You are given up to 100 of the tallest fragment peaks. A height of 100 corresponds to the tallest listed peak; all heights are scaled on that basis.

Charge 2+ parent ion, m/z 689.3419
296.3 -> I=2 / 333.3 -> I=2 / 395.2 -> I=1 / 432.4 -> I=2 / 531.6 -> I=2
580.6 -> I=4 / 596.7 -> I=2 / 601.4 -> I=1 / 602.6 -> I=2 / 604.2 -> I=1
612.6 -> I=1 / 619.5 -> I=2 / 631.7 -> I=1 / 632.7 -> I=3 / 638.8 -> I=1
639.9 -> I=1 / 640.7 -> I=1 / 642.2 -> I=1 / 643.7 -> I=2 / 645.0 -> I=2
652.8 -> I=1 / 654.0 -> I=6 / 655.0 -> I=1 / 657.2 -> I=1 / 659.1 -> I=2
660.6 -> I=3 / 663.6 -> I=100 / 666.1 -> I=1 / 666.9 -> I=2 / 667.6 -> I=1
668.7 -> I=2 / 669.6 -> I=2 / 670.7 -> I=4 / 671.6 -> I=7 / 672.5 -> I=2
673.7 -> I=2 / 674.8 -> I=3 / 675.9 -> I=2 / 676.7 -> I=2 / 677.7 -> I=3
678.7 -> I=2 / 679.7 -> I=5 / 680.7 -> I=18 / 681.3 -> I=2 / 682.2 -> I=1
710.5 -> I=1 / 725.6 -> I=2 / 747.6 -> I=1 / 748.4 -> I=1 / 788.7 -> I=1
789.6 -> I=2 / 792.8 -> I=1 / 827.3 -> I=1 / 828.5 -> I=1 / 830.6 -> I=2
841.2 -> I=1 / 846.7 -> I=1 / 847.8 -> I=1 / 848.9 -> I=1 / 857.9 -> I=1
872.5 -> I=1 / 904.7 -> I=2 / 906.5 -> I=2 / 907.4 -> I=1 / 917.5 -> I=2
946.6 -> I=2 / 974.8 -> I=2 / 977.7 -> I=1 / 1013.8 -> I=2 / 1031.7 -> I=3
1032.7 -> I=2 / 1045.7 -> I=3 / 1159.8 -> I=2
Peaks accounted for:
680.7 precursor-H2O^2
654.0 y13^2
580.6 y12^2
1031.7 y10
1045.7 b11
660.6 y6
432.4 y4
1013.8 y10-H2O
1032.7 y10 13C
Rank 1: AFGAGGEQEVVSAR, probability 0.99
Calculated mass: 1376.6684 Da; Precursor error: +0.6 ppm; Matched intensity: 17%; Backbone bonds with an ion: 6 of 13; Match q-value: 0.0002; Source protein: Hflx-type G domain-containing protein (SELMODRAFT_91633, D8REG0); Neutral mass: 1376.669 Da

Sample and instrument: This one is from Selaginella moellendorffii. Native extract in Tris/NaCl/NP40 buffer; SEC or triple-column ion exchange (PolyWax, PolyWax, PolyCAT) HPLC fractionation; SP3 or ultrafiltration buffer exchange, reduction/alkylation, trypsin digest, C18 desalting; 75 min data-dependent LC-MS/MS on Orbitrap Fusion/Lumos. Sample details: run type: fraction series; material: green tissue; extract: native protein extract, size exclusion chromatography; fraction: SEC fraction 23. Proteolysis: trypsin. The data come from Orbitrap Fusion Lumos. Fragments were measured at unit resolution, so match them within 0.5 m/z.